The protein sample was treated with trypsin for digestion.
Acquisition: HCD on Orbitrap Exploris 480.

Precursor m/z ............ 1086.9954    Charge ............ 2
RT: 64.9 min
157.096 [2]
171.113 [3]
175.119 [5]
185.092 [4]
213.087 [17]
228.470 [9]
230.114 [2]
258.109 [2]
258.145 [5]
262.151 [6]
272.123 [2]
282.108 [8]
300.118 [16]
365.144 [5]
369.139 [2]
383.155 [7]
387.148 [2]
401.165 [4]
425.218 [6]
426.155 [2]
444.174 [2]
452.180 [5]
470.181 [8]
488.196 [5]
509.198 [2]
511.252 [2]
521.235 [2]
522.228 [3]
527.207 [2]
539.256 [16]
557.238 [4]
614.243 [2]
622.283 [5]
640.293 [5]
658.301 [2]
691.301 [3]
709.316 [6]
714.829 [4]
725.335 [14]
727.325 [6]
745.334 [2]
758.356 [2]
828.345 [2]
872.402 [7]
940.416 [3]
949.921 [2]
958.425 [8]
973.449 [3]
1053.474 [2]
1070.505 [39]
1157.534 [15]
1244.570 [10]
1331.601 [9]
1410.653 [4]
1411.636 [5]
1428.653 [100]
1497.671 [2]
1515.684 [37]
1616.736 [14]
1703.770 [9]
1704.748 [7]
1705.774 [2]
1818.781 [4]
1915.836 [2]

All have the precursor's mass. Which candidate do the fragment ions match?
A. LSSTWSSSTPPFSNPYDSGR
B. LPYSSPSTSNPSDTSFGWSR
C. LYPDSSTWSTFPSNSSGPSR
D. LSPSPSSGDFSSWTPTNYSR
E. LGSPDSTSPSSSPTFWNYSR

Answer: E
Match counts for b and y ions: 1 for A, 2 for B, 2 for C, 5 for D and 23 for E.

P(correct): 99%
Identified fragments:
157.10 int. SP-CO
171.11 b2
175.12 y1
185.09 int. SP
213.09 int. PD
258.15 b3
262.15 y2
272.12 int. SPS
282.11 int. SPD-H2O
300.12 int. SPD
365.14 int. NYS
387.15 int. SPDS
401.17 int. PDST
425.22 y3
488.20 int. PDSTS
522.23 y4-NH3
539.26 y4
640.29 b7-H2O
658.30 b7
714.83 y12^2
725.34 y5
727.33 b8-H2O
745.33 b8
872.40 y6
949.92 y17-NH3^2
958.43 y17^2
973.45 y7
1053.47 y8-NH3
1070.51 y8
1157.53 y9
1244.57 y10
1331.60 y11
1410.65 y12-H2O
1411.64 y12-NH3
1428.65 y12
1497.67 y13-H2O
1515.68 y13
1616.74 y14
1703.77 y15
1818.78 y16
1915.84 y17